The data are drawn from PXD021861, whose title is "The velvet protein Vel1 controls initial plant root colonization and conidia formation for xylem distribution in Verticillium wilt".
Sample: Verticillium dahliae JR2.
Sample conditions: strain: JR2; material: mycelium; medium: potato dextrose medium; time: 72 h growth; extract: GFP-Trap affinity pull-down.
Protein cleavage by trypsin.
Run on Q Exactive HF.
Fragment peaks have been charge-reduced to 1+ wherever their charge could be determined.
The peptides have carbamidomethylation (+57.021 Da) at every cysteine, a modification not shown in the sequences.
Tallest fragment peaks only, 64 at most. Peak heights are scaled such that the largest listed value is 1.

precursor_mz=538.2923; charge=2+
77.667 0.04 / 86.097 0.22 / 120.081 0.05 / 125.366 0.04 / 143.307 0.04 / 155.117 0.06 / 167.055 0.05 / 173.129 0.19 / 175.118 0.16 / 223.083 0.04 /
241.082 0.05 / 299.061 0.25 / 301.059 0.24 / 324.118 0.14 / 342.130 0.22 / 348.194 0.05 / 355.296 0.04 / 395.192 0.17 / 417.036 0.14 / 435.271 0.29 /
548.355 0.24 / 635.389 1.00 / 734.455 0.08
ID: [-17.0265]-QETVSLFLR [0.99]
PTMs: cyclisation to pyroglutamate on the N-terminus
Chemical formula: C49H78N12O15
Monoisotopic mass: 1074.5710 Da
Precursor error: -0.8 ppm
Explained intensity: 66%
Annotation: imm. L/I 86.097 | imm. F 120.081 | y1 175.118 | b2 241.082 | b3-H2O 324.118 | b3 342.130 | internal SLF 348.194 | y3 435.271 | y4 548.355 | y5 635.389 | y6 734.455